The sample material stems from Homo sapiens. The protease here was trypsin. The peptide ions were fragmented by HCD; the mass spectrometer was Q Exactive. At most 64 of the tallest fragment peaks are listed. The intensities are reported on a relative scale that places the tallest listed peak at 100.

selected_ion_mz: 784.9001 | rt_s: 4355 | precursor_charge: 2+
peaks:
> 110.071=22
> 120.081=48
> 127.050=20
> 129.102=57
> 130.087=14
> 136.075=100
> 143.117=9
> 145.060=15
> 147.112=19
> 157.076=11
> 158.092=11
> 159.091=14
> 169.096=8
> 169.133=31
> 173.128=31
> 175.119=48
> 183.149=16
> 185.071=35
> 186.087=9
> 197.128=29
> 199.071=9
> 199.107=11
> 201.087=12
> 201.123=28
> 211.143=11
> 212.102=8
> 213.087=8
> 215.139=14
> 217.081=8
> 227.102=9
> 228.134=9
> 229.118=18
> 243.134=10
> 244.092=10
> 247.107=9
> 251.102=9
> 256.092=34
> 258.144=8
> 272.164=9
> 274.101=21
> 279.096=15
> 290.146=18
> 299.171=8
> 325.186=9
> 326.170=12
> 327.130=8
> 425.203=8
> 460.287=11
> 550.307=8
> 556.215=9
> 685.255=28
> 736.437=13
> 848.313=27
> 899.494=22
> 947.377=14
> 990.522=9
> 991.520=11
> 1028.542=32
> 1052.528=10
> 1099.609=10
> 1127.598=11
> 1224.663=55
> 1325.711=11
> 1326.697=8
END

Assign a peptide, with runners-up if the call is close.
GSEAPVEYYIVSVR [99%]

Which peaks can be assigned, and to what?
136.075 imm Y, 1224.663 y10, 175.119 y1, 256.092 b3-H2O, 1028.542 y8, 899.494 y7, 274.101 b3, 127.050 b2-H2O, 145.060 b2, 736.437 y6, 326.170 int. PVE, 158.092 y1-NH3, 460.287 y4, 1127.598 y9, 327.130 b4-H2O

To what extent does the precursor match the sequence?
By calculation the m/z is 784.9014, which means an error of -1.6 ppm.